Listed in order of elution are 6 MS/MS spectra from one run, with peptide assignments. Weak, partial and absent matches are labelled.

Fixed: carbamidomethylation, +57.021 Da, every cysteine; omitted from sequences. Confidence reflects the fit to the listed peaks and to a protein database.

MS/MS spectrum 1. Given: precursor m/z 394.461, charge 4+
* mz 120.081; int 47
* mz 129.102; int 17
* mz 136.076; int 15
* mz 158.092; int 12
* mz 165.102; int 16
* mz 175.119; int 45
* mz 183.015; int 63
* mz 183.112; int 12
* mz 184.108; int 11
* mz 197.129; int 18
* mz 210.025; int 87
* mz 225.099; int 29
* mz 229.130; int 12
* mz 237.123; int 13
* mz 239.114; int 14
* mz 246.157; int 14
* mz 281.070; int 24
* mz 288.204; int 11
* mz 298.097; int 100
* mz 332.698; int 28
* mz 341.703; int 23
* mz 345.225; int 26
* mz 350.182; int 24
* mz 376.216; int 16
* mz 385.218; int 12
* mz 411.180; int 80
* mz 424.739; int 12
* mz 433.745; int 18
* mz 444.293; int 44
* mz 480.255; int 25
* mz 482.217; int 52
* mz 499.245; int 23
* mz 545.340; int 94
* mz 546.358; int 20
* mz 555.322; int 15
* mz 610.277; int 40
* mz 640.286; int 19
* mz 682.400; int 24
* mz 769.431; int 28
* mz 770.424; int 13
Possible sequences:
1. CHLAQVPSHTVVAR - 0.99
Peptide ends: one end was not made by the enzyme; Order not shown by the fragments: C1-H2
Identified fragments:
* mz 120.081; int 47; annotation ?
* mz 129.102; int 17; annotation ?
* mz 136.076; int 15; annotation ?
* mz 158.092; int 12; annotation y1-NH3
* mz 165.102; int 16; annotation ?
* mz 175.119; int 45; annotation y1
* mz 183.015; int 63; annotation ?
* mz 183.112; int 12; annotation ?
* mz 184.108; int 11; annotation ?
* mz 197.129; int 18; annotation int VP
* mz 210.025; int 87; annotation ?
* mz 225.099; int 29; annotation int SH
* mz 229.130; int 12; annotation y2-NH3
* mz 237.123; int 13; annotation ?
* mz 239.114; int 14; annotation int HT
* mz 246.157; int 14; annotation y2
* mz 281.070; int 24; annotation ?
* mz 288.204; int 11; annotation ?
* mz 298.097; int 100; annotation b2
* mz 332.698; int 28; annotation y6-H2O^2+
* mz 341.703; int 23; annotation y6^2+
* mz 345.225; int 26; annotation y3
* mz 350.182; int 24; annotation ?
* mz 376.216; int 16; annotation y7-H2O^2+
* mz 385.218; int 12; annotation y7^2+
* mz 411.180; int 80; annotation b3
* mz 424.739; int 12; annotation y8-H2O^2+
* mz 433.745; int 18; annotation y8^2+
* mz 444.293; int 44; annotation y4
* mz 480.255; int 25; annotation ?
* mz 482.217; int 52; annotation b4
* mz 499.245; int 23; annotation ?
* mz 545.340; int 94; annotation y5
* mz 546.358; int 20; annotation ?
* mz 555.322; int 15; annotation ?
* mz 610.277; int 40; annotation b5
* mz 640.286; int 19; annotation ?
* mz 682.400; int 24; annotation y6
* mz 769.431; int 28; annotation y7
* mz 770.424; int 13; annotation ?

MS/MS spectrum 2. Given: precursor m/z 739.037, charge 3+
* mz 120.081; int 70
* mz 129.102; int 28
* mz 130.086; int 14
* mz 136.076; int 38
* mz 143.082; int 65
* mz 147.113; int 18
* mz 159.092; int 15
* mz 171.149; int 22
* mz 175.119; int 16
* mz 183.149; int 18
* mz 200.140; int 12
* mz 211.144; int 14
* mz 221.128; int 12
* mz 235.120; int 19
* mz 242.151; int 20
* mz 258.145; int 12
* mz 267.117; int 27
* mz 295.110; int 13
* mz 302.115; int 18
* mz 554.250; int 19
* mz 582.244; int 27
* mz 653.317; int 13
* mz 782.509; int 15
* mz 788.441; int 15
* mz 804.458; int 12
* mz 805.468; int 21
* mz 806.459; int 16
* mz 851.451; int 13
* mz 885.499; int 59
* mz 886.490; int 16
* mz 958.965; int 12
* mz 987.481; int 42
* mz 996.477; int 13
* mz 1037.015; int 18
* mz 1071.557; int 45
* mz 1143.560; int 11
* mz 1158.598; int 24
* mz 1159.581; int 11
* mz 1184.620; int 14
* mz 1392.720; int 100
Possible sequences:
1. (carb)-VVGGCVAHPHSWPWQVSLR - 0.85
Order not shown by the fragments: G4-H8, P9-H10, W14-L18
Identified fragments:
* mz 120.081; int 70; annotation ?
* mz 129.102; int 28; annotation ?
* mz 130.086; int 14; annotation ?
* mz 136.076; int 38; annotation ?
* mz 143.082; int 65; annotation b1
* mz 147.113; int 18; annotation ?
* mz 159.092; int 15; annotation immonium W
* mz 171.149; int 22; annotation ?
* mz 175.119; int 16; annotation y1
* mz 183.149; int 18; annotation ?
* mz 200.140; int 12; annotation ?
* mz 211.144; int 14; annotation ?
* mz 221.128; int 12; annotation ?
* mz 235.120; int 19; annotation int HP
* mz 242.151; int 20; annotation b2
* mz 258.145; int 12; annotation ?
* mz 267.117; int 27; annotation ?
* mz 295.110; int 13; annotation ?
* mz 302.115; int 18; annotation ?
* mz 554.250; int 19; annotation ?
* mz 582.244; int 27; annotation ?
* mz 653.317; int 13; annotation ?
* mz 782.509; int 15; annotation ?
* mz 788.441; int 15; annotation y6
* mz 804.458; int 12; annotation ?
* mz 805.468; int 21; annotation ?
* mz 806.459; int 16; annotation ?
* mz 851.451; int 13; annotation ?
* mz 885.499; int 59; annotation y7
* mz 886.490; int 16; annotation ?
* mz 958.965; int 12; annotation y16^2+
* mz 987.481; int 42; annotation y17^2+
* mz 996.477; int 13; annotation ?
* mz 1037.015; int 18; annotation y18^2+
* mz 1071.557; int 45; annotation y8
* mz 1143.560; int 11; annotation ?
* mz 1158.598; int 24; annotation y9
* mz 1159.581; int 11; annotation ?
* mz 1184.620; int 14; annotation ?
* mz 1392.720; int 100; annotation y11

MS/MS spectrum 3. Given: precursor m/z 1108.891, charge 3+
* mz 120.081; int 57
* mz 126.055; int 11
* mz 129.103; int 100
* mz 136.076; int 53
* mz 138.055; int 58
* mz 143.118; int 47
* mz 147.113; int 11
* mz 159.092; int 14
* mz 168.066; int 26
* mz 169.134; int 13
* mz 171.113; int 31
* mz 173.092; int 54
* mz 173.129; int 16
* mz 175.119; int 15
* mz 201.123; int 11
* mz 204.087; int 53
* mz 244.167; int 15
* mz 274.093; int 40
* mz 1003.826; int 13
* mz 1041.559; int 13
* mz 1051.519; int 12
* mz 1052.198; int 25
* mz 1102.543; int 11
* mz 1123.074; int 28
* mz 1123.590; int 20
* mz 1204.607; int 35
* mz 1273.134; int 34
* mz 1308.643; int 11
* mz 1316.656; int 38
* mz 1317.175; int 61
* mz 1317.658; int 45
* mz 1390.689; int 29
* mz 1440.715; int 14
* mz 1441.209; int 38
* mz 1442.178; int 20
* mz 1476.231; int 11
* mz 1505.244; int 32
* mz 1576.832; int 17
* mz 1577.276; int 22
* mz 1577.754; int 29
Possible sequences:
1. AVGSGATFSHYYYMILSRGQIVFMNREPK with an M+2 precursor - 0.90
Order not shown by the fragments: A1-V2, G3-G5, T7-F8, Y13-E27
Identified fragments:
* mz 120.081; int 57; annotation immonium F
* mz 126.055; int 11; annotation ?
* mz 129.103; int 100; annotation y1-H2O
* mz 136.076; int 53; annotation immonium Y
* mz 138.055; int 58; annotation ?
* mz 143.118; int 47; annotation a2
* mz 147.113; int 11; annotation y1
* mz 159.092; int 14; annotation ?
* mz 168.066; int 26; annotation ?
* mz 169.134; int 13; annotation ?
* mz 171.113; int 31; annotation b2
* mz 173.092; int 54; annotation ?
* mz 173.129; int 16; annotation ?
* mz 175.119; int 15; annotation ?
* mz 201.123; int 11; annotation ?
* mz 204.087; int 53; annotation ?
* mz 244.167; int 15; annotation y2
* mz 274.093; int 40; annotation ?
* mz 1003.826; int 13; annotation ?
* mz 1041.559; int 13; annotation y17^2+
* mz 1051.519; int 12; annotation y27^3+
* mz 1052.198; int 25; annotation ?
* mz 1102.543; int 11; annotation parent-NH3^3+
* mz 1123.074; int 28; annotation y18^2+
* mz 1123.590; int 20; annotation ?
* mz 1204.607; int 35; annotation y19^2+
* mz 1273.134; int 34; annotation y20^2+
* mz 1308.643; int 11; annotation ?
* mz 1316.656; int 38; annotation y21^2+
* mz 1317.175; int 61; annotation ?
* mz 1317.658; int 45; annotation ?
* mz 1390.689; int 29; annotation ?
* mz 1440.715; int 14; annotation y23^2+
* mz 1441.209; int 38; annotation y23^2+ isotope
* mz 1442.178; int 20; annotation ?
* mz 1476.231; int 11; annotation y24^2+
* mz 1505.244; int 32; annotation ?
* mz 1576.832; int 17; annotation ?
* mz 1577.276; int 22; annotation ?
* mz 1577.754; int 29; annotation ?

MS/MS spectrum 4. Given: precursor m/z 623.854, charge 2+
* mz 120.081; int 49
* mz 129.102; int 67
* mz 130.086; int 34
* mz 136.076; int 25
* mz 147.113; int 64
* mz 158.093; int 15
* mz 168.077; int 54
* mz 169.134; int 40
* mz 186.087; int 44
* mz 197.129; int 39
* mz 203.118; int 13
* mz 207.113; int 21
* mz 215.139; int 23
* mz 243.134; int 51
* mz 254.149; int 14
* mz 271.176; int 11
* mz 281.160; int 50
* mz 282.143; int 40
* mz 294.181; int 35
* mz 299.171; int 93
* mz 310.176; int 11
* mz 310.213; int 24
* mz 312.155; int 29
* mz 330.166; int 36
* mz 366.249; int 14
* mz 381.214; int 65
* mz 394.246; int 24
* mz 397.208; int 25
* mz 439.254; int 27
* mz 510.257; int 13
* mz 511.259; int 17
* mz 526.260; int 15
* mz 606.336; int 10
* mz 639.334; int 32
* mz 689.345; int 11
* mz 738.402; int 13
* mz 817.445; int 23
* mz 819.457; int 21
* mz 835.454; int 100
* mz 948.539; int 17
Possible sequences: not identified

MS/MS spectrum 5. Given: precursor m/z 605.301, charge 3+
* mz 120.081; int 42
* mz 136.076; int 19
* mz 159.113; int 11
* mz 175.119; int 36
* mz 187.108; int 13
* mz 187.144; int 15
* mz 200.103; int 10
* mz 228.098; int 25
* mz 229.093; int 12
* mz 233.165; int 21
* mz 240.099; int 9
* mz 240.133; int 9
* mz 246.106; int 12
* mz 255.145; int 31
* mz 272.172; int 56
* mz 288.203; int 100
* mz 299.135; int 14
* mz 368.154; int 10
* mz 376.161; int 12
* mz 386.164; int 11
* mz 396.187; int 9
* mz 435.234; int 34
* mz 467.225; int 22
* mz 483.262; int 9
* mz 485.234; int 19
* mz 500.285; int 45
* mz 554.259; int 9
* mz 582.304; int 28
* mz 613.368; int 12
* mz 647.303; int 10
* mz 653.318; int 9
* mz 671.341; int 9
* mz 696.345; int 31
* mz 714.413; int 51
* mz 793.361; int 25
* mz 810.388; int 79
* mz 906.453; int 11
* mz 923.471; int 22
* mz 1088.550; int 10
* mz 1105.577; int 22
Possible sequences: not identified

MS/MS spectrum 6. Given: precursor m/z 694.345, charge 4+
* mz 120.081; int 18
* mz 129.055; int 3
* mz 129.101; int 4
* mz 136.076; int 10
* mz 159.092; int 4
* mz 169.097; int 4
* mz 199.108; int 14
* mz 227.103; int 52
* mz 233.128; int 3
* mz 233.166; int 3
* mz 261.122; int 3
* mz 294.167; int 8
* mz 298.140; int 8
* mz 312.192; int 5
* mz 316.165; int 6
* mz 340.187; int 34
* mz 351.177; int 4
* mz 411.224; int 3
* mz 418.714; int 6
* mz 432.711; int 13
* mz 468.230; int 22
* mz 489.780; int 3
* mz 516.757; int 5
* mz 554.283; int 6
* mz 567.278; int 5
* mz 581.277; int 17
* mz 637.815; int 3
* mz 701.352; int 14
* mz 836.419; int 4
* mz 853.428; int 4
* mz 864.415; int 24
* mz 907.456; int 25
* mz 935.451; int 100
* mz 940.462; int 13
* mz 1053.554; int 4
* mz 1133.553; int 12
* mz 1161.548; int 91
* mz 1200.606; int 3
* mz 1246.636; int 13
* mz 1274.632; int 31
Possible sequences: not identified

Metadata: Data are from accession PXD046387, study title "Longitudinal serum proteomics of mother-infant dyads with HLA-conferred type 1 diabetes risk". The sample is from Homo sapiens. Serum diluted in 8 M urea, reduced (DTT), alkylated (IAA), trypsin digested, SepPak desalted; 500 ng on EASY-nLC 1200 with 40 cm C18 column, Q Exactive HF, data-dependent top-15 HCD. The sample: material: serum; clinical group: HLA-conferred type 1 diabetes risk. Proteolysis: trypsin. The instrument was Q Exactive HF, and the fragmentation method was HCD.